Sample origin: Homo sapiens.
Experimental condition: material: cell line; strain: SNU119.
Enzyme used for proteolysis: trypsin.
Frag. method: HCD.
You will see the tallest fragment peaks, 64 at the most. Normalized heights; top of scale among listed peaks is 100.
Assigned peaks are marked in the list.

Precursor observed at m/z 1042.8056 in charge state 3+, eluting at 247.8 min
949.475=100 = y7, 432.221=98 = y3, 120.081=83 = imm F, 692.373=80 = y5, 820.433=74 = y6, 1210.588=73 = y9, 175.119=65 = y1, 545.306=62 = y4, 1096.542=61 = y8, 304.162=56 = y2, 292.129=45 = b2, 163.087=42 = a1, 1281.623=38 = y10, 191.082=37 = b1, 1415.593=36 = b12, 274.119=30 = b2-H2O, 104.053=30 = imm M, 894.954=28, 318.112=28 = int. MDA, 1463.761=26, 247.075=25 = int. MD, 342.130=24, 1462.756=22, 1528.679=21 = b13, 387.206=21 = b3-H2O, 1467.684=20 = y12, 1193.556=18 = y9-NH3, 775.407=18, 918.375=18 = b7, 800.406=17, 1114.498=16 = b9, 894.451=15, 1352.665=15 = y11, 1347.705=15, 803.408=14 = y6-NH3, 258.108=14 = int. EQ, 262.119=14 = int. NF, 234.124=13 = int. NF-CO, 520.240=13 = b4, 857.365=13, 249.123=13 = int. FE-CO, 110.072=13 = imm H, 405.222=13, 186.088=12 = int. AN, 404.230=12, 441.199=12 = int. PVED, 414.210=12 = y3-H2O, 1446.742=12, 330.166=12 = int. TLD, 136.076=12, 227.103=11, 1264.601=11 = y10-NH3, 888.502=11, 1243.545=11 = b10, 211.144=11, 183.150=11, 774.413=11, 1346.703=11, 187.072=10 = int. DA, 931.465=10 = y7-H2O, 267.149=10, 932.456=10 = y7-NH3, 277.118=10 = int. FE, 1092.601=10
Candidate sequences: {"(carb)-FTLDC(cam)THPVEDGIMDAANFEQFLQER": "99%"}
Monoisotopic mass: 3125.3859 Da | Mass error: +2.9 ppm | Share of listed intensity explained: 82% | Bonds covered: 20 of 25 | Protein: Large ribosomal subunit protein eL22 (RPL22, P35268) | Position in protein: 21-46 | Measured neutral mass: 3125.395 Da